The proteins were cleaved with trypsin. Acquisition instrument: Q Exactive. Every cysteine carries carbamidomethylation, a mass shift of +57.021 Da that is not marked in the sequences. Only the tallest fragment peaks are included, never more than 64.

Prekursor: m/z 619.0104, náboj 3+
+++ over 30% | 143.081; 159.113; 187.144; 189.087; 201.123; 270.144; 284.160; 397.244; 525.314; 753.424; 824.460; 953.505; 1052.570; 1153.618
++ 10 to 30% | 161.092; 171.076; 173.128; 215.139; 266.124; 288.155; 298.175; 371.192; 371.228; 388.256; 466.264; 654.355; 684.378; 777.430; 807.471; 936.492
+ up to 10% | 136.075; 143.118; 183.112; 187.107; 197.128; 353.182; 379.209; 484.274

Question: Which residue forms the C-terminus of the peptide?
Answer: The residue is lysine (K).

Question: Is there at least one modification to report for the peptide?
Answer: No modifications to list.

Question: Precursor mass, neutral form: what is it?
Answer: 1854.009 Da = 3 × (m/z − 1.00728).

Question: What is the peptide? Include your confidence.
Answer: STISVTLTVEAVEHQIK
Certainty: 99%

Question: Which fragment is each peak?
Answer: 159.113 int. SV-CO; 161.092 a2; 171.076 b2-H2O; 173.128 int. IS-CO; 183.112 int. IS-H2O; 187.107 int. SV; 187.144 int. TI-CO; 189.087 b2; 197.128 int. TI-H2O; 201.123 int. IS; 215.139 int. TI; 266.124 int. HQ; 270.144 int. SVT-H2O; 284.160 b3-H2O; 288.155 int. SVT; 371.192 b4-H2O; 371.228 y3-NH3; 379.209 int. HQI; 388.256 y3; 525.314 y4; 654.355 y5; 684.378 y12++; 753.424 y6; 777.430 y14++; 824.460 y7; 953.505 y8; 1052.570 y9; 1153.618 y10